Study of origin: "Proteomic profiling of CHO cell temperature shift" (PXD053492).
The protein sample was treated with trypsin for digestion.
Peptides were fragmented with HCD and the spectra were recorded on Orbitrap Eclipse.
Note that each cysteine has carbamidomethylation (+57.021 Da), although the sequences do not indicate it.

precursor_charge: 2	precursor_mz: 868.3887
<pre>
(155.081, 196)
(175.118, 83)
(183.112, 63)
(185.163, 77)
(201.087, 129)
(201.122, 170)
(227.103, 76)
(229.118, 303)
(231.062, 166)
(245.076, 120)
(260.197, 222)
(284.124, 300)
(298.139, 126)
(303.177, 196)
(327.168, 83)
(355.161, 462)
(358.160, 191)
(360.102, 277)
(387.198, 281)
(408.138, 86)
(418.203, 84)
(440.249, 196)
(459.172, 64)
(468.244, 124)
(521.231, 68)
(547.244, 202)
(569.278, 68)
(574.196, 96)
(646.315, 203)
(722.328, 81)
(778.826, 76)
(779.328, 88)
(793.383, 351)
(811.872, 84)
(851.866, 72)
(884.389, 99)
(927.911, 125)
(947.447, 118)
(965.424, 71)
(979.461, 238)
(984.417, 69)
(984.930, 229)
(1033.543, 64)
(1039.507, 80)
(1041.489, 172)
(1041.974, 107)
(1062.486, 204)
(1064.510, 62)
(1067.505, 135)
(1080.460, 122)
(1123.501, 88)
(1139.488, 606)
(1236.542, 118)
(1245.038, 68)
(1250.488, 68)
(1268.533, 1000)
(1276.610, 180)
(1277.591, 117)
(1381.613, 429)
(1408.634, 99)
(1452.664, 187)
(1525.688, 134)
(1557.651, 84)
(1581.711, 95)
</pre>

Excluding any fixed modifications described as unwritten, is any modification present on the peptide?
No modifications to list.

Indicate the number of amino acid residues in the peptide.
Its length is 15 residues.

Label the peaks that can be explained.
175.118	y1
303.177	y3
418.203	y4
547.244	y5
646.315	y6
793.383	y7
979.461	y8
1139.488	y9
1268.533	y10
1381.613	y11
1452.664	y12
1581.711	y13
155.081	b2
284.124	b3
355.161	b4
468.244	b5
327.168	a4
440.249	a5
201.087	int. EA
201.122	int. VE-CO
227.103	int. PE
229.118	int. VE
245.076	int. ED
298.139	int. PEA

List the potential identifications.
#1 GPEAIECWFVEDAGR, probability 99%

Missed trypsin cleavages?
No missed cleavages.

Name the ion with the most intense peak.
m/z 1268.533 is assigned as y10, that is, the last 10 residues (ECWFVEDAGR), charge 1+.

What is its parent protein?
Tapasin (I79_019241, G3I6W3), residues 21 to 35 (not unique: other genes encoding it, 2).